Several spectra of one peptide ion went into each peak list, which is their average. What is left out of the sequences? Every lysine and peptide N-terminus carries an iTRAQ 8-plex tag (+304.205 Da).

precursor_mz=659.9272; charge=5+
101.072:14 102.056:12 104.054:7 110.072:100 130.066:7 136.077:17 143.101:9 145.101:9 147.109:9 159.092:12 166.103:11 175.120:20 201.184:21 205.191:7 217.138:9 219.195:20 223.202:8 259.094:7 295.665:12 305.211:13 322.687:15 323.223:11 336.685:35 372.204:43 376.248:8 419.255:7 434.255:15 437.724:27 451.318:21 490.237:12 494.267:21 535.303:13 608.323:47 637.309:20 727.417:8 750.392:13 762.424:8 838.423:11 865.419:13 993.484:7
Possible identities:
1) ETHAMLLDVLSEQHEQHQDLFNSNR | 0.99
Modified residues: only the fixed ones
Calculated mass: 3294.5994 Da
Explained intensity: 64%
Residues the ladder does not order: L7-D8, V9-H17, N22-N24
Matched peaks: Imm-Q (101.072), Imm-E (102.056), Imm-M (104.054), Imm-H (110.072), y_1 (175.120), intact tag (305.211), b_3²⁺ (336.685), b_4²⁺ (372.204), b_1 (434.255), b_5²⁺ (437.724), y_4 (490.237), b_6²⁺ (494.267), b_2 (535.303), b_8²⁺ (608.323), y_5 (637.309), y_6 (750.392), y_7 (865.419), y_8 (993.484)

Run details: Sampled organism(s): Escherichia coli. Acquired with HCD fragmentation.